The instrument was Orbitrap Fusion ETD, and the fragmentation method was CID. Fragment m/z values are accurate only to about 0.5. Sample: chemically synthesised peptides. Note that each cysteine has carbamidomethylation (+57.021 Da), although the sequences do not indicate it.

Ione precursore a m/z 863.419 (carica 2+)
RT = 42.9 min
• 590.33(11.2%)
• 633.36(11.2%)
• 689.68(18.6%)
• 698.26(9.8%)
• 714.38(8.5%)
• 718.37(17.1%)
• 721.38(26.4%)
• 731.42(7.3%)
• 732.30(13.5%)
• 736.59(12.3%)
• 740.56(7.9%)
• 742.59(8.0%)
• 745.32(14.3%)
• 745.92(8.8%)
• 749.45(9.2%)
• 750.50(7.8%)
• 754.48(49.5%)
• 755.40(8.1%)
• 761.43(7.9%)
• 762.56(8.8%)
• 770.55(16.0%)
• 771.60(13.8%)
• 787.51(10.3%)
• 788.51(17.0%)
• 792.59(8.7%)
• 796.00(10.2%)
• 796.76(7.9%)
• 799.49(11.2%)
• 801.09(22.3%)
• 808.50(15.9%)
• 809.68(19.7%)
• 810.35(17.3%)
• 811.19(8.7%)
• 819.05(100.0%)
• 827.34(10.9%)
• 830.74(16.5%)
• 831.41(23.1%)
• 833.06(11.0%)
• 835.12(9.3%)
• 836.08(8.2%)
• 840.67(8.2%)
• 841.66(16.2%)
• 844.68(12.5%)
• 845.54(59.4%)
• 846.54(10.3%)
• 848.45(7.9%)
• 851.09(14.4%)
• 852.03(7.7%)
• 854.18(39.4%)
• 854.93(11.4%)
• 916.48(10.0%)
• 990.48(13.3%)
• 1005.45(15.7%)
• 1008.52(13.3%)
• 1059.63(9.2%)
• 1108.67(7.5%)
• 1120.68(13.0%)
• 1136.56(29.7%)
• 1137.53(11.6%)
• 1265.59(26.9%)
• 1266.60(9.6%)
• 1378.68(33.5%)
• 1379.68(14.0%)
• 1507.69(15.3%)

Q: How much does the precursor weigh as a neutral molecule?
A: Neutral mass = 2 × (m/z − 1.00728) = 1724.823 Da.

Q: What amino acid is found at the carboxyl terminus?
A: The residue is alanine (A).

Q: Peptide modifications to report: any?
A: No, nothing to report.

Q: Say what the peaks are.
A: 590.33 y5, 718.37 y6 +Q, 831.41 y7 +L, 1005.45 y9 +SS, 721.38 b6, 808.50 b7 +S, 1008.52 b9 +SL, 1136.56 b10 +Q, 1265.59 b11 +E, 1378.68 b12 +L, 1507.69 b13 +E, 754.48 b13²⁺, 819.05 b14²⁺ +E, 990.48 b9-H2O, 1108.67 a10, 854.18 parent-H2O²⁺, 1137.53 b10 13C, 1266.60 b11 13C, 1379.68 b12 13C

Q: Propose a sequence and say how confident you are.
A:
- DVQHLQSSLQELEEA (99%)

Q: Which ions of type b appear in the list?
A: b6, b7, b9, b10, b11, b12, b13 and b14.